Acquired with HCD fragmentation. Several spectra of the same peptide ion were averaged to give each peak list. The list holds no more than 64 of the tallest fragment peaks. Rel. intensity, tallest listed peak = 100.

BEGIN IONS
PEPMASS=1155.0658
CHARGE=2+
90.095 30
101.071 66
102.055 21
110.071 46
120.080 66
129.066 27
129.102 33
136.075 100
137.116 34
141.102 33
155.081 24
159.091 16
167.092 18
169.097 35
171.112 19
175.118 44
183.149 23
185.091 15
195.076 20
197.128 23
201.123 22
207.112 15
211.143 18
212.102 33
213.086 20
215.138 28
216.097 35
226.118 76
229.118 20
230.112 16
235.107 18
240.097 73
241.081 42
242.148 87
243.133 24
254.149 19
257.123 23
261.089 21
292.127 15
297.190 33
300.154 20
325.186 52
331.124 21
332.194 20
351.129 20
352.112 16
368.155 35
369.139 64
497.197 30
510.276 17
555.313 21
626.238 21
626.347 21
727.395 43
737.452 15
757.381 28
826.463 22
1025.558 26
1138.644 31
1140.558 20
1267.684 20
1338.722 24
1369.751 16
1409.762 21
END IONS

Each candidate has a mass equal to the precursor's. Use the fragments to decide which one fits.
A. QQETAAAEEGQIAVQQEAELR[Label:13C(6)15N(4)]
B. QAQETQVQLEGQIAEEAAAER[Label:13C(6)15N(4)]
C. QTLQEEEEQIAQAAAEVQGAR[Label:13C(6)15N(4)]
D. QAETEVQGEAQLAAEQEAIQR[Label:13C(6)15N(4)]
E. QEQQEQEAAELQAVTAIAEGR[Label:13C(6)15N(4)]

E; QEQQEQEAAELQAVTAIAEGR[Label:13C(6)15N(4)].

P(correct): 0.99
Ion assignments:
242.148 y2
555.313 y5
626.347 y6
727.395 y7
826.463 y8
1025.558 y10
1138.644 y11
1267.684 y12
1338.722 y13
1409.762 y14
240.097 b2-H2O
241.081 b2-NH3
368.155 b3-H2O
369.139 b3-NH3
497.197 b4-NH3
626.238 b5-NH3
101.071 a1
230.112 a2
102.055 imm(E)